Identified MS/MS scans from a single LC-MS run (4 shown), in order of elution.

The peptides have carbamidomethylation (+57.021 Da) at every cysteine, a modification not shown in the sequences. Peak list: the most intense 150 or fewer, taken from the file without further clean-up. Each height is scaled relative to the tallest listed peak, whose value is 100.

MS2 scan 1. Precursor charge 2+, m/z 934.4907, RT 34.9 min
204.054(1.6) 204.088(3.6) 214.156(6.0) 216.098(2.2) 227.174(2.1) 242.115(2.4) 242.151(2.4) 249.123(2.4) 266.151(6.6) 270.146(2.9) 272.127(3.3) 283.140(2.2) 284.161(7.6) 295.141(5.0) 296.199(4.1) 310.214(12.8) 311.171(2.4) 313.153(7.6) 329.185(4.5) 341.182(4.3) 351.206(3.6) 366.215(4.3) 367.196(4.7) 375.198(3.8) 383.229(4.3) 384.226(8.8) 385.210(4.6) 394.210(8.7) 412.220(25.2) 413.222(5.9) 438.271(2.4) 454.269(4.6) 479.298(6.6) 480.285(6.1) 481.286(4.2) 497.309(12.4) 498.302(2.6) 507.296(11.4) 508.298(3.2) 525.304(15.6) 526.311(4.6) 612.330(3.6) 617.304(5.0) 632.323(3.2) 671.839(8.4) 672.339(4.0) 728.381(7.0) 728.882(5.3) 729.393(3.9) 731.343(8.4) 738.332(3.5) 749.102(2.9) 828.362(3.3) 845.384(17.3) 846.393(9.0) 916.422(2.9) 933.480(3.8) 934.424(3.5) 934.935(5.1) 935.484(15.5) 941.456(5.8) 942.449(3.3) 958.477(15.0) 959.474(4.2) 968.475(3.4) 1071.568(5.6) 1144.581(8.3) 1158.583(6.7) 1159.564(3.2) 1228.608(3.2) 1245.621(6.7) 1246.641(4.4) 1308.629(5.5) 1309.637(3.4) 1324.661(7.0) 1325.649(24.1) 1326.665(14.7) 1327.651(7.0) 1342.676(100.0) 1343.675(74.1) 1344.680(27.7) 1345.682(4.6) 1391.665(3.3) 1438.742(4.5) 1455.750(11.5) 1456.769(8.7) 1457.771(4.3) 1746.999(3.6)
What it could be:
1. AGSPVLPSSILNNNQNNK picked at isotope +1	99%
Annotated peaks:
ion	m/z
b3+	216.098
internal IL	227.174
internal GSP	242.115
internal SPV-H2O	266.151
internal PSS	272.127
internal SPV	284.161
b4-H2O+	295.141
internal PVL	310.214
b4+	313.153
internal GSPV	341.182
y3+	375.198
a5+	384.226
internal LPSS	385.210
b5-H2O+	394.210
b5+	412.220
b5+ M+1	413.222
a6+	497.309
b6-H2O+	507.296
b6-H2O+ M+1	508.298
b6+	525.304
b6+ M+1	526.311
y5+	617.304
y12++	671.839
y12++ M+1	672.339
y13++	728.381
y13++ M+1	728.882
y6+	731.343
y7-NH3+	828.362
y7+	845.384
y7+ M+1	846.393
y8-NH3+	941.456
y8+	958.477
y8+ M+1	959.474
y9+	1071.568
y10+	1158.583
y11-NH3+	1228.608
y11+	1245.621
y12-H2O+	1324.661
y12-NH3+	1325.649
y12+	1342.676
y12+ M+1	1343.675
y12+ M+2	1344.680
y12+ M+3	1345.682
y13-NH3+	1438.742
y13+	1455.750

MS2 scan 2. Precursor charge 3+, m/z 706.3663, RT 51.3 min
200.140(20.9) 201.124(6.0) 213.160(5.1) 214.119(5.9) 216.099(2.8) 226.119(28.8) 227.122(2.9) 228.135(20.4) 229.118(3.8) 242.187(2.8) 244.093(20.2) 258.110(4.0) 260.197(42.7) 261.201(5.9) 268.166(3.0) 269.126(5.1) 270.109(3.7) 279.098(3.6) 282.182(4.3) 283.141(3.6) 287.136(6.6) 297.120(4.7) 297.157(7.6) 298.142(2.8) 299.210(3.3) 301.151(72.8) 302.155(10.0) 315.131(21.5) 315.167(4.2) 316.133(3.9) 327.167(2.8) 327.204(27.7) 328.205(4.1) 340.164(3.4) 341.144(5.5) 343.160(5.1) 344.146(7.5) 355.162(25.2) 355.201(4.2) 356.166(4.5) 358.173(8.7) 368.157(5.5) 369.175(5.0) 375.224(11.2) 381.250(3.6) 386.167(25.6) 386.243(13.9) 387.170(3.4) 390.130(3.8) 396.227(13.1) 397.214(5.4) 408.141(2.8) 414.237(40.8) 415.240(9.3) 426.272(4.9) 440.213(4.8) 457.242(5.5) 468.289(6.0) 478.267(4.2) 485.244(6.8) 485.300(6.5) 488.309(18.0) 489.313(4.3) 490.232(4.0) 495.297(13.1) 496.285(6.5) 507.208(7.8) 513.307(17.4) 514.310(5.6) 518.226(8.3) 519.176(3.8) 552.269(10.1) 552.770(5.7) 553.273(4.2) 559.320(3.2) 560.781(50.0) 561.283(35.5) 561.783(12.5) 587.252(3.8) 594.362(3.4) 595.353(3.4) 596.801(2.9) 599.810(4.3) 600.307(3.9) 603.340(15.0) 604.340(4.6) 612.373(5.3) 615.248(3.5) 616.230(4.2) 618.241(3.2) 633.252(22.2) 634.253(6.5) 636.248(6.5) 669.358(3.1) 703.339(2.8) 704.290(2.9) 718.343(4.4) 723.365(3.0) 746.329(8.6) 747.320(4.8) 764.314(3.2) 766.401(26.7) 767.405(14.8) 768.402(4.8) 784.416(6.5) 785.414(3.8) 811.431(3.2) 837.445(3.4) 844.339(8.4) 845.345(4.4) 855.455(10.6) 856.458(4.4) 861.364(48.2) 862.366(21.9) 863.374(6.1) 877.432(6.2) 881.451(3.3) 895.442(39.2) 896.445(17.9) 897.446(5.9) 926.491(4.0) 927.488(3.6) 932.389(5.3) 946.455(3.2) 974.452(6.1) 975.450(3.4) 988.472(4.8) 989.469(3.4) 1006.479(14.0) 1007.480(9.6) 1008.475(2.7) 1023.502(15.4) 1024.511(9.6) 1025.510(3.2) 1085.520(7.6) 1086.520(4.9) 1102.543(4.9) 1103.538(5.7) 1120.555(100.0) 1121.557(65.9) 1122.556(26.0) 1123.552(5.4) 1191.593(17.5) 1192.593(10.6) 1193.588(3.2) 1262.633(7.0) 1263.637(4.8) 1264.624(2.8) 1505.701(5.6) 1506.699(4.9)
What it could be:
1. SVNLVVN[+0.9840]GAAAPQEYDLDIK	98%
Annotated peaks:
ion	m/z
internal NL-CO	200.140
internal DL-CO	201.124
internal LV	213.160
internal VN	214.119
internal PQ	226.119
internal PQ M+1	227.122
internal NL	228.135
internal DL	229.118
y2-H2O+	242.187
internal N[+0.9840]GA	244.093
internal QE	258.110
y2+	260.197
y2+ M+1	261.201
internal YD	279.098
b3-H2O+	283.141
internal APQ	297.157
b3+	301.151
b3+ M+1	302.155
internal N[+0.9840]GAA	315.131
internal N[+0.9840]GAA M+1	316.133
internal VNL	327.204
internal VNL M+1	328.205
internal VN[+0.9840]GA	343.160
internal DLD	344.146
internal PQE	355.162
internal PQE M+1	356.166
y3+	375.224
a4+	386.243
internal EYD-H2O	390.130
b4-H2O+	396.227
internal EYD	408.141
b4+	414.237
b4+ M+1	415.240
internal VNLV	426.272
y4+	488.309
y4+ M+1	489.313
b5-H2O+	495.297
internal YDLD	507.208
b5+	513.307
b5+ M+1	514.310
internal PQEY	518.226
y9-NH3++	552.269
y9-NH3++ M+1	552.770
y9-NH3++ M+2	553.273
y9++	560.781
y9++ M+1	561.283
y9++ M+2	561.783
b6-H2O+	594.362
b6-NH3+	595.353
y5+	603.340
y5+ M+1	604.340
b6+	612.373
internal PQEYD	633.252
internal PQEYD M+1	634.253
y6+	766.401
y6+ M+1	767.405
y6+ M+2	768.402
b8+	784.416
b8+ M+1	785.414
b9-H2O+	837.445
b9+	855.455
b9+ M+1	856.458
y7-H2O+	877.432
y7+	895.442
y7+ M+1	896.445
y7+ M+2	897.446
b10+	926.491
b10+ M+1	927.488
y8-NH3+	1006.479
y8-NH3+ M+1	1007.480
y8+	1023.502
y8+ M+1	1024.511
y8+ M+2	1025.510
y9-H2O+	1102.543
y9-NH3+	1103.538
y9+	1120.555
y9+ M+1	1121.557
y9+ M+2	1122.556
y9+ M+3	1123.552
y10+	1191.593
y10+ M+1	1192.593
y10+ M+2	1193.588
y11+	1262.633
y11+ M+1	1263.637

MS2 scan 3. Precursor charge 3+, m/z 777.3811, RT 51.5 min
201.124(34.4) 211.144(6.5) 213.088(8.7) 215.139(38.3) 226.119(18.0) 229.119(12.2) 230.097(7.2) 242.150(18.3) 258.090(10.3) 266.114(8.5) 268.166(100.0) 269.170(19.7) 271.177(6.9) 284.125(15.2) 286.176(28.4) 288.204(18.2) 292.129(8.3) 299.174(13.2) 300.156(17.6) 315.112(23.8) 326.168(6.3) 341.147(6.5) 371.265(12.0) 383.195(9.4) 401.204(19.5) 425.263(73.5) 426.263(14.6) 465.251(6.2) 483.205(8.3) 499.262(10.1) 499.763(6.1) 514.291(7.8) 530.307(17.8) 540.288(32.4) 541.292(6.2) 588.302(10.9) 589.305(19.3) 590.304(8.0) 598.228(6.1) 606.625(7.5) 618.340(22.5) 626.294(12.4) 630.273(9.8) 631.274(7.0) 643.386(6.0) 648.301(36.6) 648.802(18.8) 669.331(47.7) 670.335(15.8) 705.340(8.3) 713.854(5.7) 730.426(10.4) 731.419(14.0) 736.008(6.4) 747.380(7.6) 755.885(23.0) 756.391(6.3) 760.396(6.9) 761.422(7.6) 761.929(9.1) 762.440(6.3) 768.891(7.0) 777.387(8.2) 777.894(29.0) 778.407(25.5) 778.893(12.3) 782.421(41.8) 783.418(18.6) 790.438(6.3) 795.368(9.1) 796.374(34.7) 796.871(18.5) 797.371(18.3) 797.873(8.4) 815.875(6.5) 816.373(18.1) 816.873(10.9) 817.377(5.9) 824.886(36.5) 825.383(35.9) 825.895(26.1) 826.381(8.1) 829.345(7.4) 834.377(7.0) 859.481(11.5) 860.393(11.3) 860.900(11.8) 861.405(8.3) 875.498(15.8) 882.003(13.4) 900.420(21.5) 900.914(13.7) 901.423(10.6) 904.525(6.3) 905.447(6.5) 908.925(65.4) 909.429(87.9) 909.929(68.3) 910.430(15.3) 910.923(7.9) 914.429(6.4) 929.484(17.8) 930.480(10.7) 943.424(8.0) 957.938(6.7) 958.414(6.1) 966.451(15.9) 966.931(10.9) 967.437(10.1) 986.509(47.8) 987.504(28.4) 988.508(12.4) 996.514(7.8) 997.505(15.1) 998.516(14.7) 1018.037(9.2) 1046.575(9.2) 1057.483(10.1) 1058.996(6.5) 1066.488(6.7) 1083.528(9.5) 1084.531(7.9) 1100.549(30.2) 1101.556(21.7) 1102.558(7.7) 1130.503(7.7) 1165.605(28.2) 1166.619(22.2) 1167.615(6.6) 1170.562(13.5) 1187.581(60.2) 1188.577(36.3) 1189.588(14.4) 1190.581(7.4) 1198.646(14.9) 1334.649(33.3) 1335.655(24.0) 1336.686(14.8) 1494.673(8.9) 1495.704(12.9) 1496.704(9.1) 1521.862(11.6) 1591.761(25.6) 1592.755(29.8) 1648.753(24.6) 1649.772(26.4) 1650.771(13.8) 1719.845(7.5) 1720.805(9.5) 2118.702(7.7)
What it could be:
1. ITAIDPAGPCFSNGFIEDHVR[+14.0157]	85%
Annotated peaks:
ion	m/z
internal ID-CO	201.124
internal DP	213.088
b2+	215.139
internal PAG	226.119
internal ID	229.119
internal PC-CO	230.097
internal PC	258.090
b3-H2O+	268.166
b3-H2O+ M+1	269.170
y2-NH3+	271.177
internal DPA	284.125
b3+	286.176
y2+	288.204
internal AID	300.156
internal GPC	315.112
y5-H2O++	326.168
internal DPAG	341.147
y6-NH3++	383.195
internal TAID	401.204
y3+	425.263
y3+ M+1	426.263
y7++	465.251
internal PAGPC	483.205
b5+	514.291
y4+	540.288
y4+ M+1	541.292
internal PAGPCF	630.273
internal PAGPCF M+1	631.274
y5+	669.331
y5+ M+1	670.335
y6+	782.421
y6+ M+1	783.418
y13++	796.374
y13++ M+1	796.871
y13++ M+2	797.371
y13++ M+3	797.873
y14-H2O++	815.875
y14-NH3++	816.373
y14-NH3++ M+1	816.873
y14-NH3++ M+2	817.377
y14++	824.886
y14++ M+1	825.383
y15++	860.393
y15++ M+1	860.900
y15++ M+2	861.405
y16-NH3++	900.420
y16++	908.925
y16++ M+1	909.429
y16++ M+2	909.929
y16++ M+3	910.430
y7+	929.484
y7+ M+1	930.480
y17-NH3++	957.938
y17++	966.451
y8+	986.509
y8+ M+1	987.504
y8+ M+2	988.508
y9-NH3+	1083.528
y9-NH3+ M+1	1084.531
y9+	1100.549
y9+ M+1	1101.556
y9+ M+2	1102.558
y10-NH3+	1170.562
y10+	1187.581
y10+ M+1	1188.577
y10+ M+2	1189.588
y10+ M+3	1190.581
y11+	1334.649
y11+ M+1	1335.655
y12+	1494.673
y13+	1591.761
y13+ M+1	1592.755
y14+	1648.753

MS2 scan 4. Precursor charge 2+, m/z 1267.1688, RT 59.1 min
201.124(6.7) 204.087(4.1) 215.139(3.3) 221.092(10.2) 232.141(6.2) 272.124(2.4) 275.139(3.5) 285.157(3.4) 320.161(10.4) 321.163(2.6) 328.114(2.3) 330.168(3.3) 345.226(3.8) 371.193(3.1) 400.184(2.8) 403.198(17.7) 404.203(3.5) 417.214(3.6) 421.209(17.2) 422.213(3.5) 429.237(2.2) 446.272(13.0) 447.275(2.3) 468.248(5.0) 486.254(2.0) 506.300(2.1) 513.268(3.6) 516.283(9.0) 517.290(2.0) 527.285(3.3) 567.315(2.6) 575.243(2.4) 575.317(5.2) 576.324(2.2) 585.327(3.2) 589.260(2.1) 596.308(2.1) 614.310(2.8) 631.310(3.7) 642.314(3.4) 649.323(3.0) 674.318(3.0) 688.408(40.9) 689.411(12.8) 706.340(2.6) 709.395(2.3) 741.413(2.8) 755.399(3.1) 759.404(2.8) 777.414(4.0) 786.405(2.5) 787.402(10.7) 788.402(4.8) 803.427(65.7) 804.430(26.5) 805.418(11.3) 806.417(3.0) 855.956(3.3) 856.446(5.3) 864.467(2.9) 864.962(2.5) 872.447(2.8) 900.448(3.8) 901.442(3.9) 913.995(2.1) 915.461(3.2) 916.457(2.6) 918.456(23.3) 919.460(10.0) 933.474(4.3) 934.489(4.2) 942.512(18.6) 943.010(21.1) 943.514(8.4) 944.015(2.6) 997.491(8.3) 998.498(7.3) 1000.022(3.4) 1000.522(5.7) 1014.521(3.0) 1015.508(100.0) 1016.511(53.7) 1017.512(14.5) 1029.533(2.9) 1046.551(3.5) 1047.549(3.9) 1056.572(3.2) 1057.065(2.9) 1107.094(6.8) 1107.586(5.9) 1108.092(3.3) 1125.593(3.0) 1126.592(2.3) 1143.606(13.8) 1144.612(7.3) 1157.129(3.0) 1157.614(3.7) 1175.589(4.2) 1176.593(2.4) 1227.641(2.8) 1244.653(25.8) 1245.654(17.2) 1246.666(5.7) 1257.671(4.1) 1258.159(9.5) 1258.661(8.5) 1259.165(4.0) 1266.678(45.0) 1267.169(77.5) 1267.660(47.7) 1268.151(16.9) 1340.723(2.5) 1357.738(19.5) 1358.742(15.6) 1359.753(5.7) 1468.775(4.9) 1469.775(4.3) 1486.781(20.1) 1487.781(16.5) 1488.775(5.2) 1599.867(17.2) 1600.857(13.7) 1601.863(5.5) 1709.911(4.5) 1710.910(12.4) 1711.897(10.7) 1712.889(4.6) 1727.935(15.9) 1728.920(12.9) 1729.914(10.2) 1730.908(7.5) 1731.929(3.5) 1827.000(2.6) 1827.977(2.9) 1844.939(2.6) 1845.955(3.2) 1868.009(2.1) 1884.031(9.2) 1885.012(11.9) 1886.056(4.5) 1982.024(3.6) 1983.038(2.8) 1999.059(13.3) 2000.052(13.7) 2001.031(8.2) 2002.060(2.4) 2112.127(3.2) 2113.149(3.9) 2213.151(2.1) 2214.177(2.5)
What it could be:
1. GYVTIDGVQLELTKPN[+0.9840]DIETLGR picked at isotope +1	90%
Annotated peaks:
ion	m/z
internal VT	201.124
internal TI	215.139
b2+	221.092
y2+	232.141
internal DGV	272.124
internal GVQ	285.157
b3+	320.161
b3+ M+1	321.163
internal PN[+0.9840]D	328.114
internal TID	330.168
y3+	345.226
internal QLE	371.193
internal DGVQ	400.184
b4-H2O+	403.198
b4-H2O+ M+1	404.203
b4+	421.209
b4+ M+1	422.213
internal VTID	429.237
y4+	446.272
y4+ M+1	447.275
b5-H2O+	516.283
b5-H2O+ M+1	517.290
y5+	575.317
y5+ M+1	576.324
y11-NH3++	614.310
b6-H2O+	631.310
b6+	649.323
y6+	688.408
y6+ M+1	689.411
b7+	706.340
a8+	777.414
y7-NH3+	786.405
b8-H2O+	787.402
b8-H2O+ M+1	788.402
y7+	803.427
y7+ M+1	804.430
b8+	805.418
b8+ M+1	806.417
y15-NH3++	855.956
b16-H2O++	856.446
y15++	864.467
y15++ M+1	864.962
y8-H2O+	900.448
y8-NH3+	901.442
y16++	913.995
b9-H2O+	915.461
b9-H2O+ M+1	916.457
y8+	918.456
y8+ M+1	919.460
b9+	933.474
y17++	942.512
y17++ M+1	943.010
y17++ M+2	943.514
y17++ M+3	944.015
y9-H2O+	997.491
y9-H2O+ M+1	998.498
y18++	1000.022
y18++ M+1	1000.522
y9+	1015.508
y9+ M+1	1016.511
y9+ M+2	1017.512
b10-NH3+	1029.533
b10+	1046.551
y19-H2O++	1047.549
y19++	1056.572
y19++ M+1	1057.065
y20++	1107.094
y10-H2O+	1125.593
y10-H2O+ M+1	1126.592
y10+	1143.606
y10+ M+1	1144.612
b11+	1175.589
b11+ M+1	1176.593
y11-NH3+	1227.641
y11+	1244.653
y11+ M+1	1245.654
y11+ M+2	1246.666
p-H2O++	1257.671
p-NH3++	1258.159
p-NH3++ M+1	1258.661
p-NH3++ M+2	1259.165
y12-NH3+	1340.723
y12+	1357.738
y12+ M+1	1358.742
y12+ M+2	1359.753
y13-H2O+	1468.775
y13-H2O+ M+1	1469.775
y13+	1486.781
y13+ M+1	1487.781
y13+ M+2	1488.775
y14+	1599.867
y14+ M+1	1600.857
y14+ M+2	1601.863
y15-H2O+	1709.911
y15-NH3+	1710.910
y15+	1727.935
y16+	1827.000
b17+	1844.939
b17+ M+1	1845.955
y17+	1884.031
y18-NH3+	1982.024
y18-NH3+ M+1	1983.038
y18+	1999.059
y18+ M+1	2000.052
y19+	2112.127
y20+	2213.151

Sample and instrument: Sample: Galleria mellonella. Sample conditions: material: saliva; time: larva; medium: beeswax. The protease here was trypsin. The instrument used was Q Exactive HF.